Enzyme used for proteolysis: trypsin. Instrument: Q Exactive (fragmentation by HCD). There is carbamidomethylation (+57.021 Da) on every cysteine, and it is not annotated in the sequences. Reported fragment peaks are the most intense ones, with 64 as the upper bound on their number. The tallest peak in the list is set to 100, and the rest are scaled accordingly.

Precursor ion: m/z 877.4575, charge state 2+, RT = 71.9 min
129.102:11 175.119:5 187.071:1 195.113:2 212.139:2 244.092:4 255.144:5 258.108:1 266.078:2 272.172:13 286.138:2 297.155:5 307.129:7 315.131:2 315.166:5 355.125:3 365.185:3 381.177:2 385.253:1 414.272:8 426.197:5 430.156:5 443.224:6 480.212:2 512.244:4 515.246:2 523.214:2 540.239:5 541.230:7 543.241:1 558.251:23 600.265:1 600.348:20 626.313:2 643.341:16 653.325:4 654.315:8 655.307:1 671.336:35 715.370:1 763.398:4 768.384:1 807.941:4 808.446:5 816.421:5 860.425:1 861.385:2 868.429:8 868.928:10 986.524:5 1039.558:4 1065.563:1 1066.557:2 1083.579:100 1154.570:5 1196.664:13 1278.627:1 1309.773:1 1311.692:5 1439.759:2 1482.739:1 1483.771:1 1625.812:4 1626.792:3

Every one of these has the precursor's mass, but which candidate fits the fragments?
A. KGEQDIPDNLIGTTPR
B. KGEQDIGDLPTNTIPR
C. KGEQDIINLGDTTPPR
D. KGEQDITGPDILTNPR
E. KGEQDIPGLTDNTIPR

E: KGEQDIPGLTDNTIPR. Matches among the b and y ions: 14 for A, 15 for B, 12 for C, 14 for D and 19 for E.

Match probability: 99%
Explained peaks:
y1: 175.119
int(GE): 187.071
int(QD): 244.092
y2-NH3: 255.144
int(EQ): 258.108
y2: 272.172
b3-H2O: 297.155
int(GEQ): 315.131
b3: 315.166
y3: 385.253
b4-NH3: 426.197
int(GEQD): 430.156
b4: 443.224
b5-H2O: 540.239
b5-NH3: 541.230
b5: 558.251
y5: 600.348
a6: 643.341
b6-H2O: 653.325
b6-NH3: 654.315
b6: 671.336
y6: 715.370
b7: 768.384
y7: 816.421
y9: 986.524
y10-H2O: 1065.563
y10-NH3: 1066.557
y10: 1083.579
b11: 1154.570
y11: 1196.664
y12: 1311.692
y13: 1439.759
b14: 1482.739
y15: 1625.812